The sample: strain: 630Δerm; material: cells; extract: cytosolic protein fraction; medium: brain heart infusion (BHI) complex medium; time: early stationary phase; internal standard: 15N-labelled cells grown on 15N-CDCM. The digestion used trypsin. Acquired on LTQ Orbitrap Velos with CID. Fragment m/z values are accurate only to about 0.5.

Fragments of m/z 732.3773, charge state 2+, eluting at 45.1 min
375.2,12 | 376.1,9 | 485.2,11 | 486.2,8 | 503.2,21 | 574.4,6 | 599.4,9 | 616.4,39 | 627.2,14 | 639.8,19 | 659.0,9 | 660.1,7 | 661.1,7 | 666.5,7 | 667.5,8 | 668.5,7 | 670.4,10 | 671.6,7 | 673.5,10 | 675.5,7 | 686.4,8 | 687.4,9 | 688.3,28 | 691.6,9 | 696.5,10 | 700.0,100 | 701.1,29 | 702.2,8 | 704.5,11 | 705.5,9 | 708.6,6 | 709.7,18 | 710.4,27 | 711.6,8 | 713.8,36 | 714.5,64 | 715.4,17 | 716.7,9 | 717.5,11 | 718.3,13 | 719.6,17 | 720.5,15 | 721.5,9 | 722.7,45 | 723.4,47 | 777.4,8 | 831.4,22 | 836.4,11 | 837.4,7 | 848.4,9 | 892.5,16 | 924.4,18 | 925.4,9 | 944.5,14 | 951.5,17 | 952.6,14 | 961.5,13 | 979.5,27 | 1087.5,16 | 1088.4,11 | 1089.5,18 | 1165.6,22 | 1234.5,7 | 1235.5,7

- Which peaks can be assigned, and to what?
    375.2 y3
  485.2 b5
  503.2 y4
  574.4 y10-H2O++
  599.4 y5-NH3
  616.4 y5
  639.8 y11++
  718.3 b7-NH3
  723.4 prec-H2O++
  831.4 b8-NH3
  848.4 b8
  892.5 y7
  944.5 b9-NH3
  961.5 b9
  979.5 y8
  1089.5 b10
  1165.6 y10

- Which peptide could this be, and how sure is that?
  {"ANLGESYILQNNK": "near certain"}

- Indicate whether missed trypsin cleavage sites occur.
  It has none.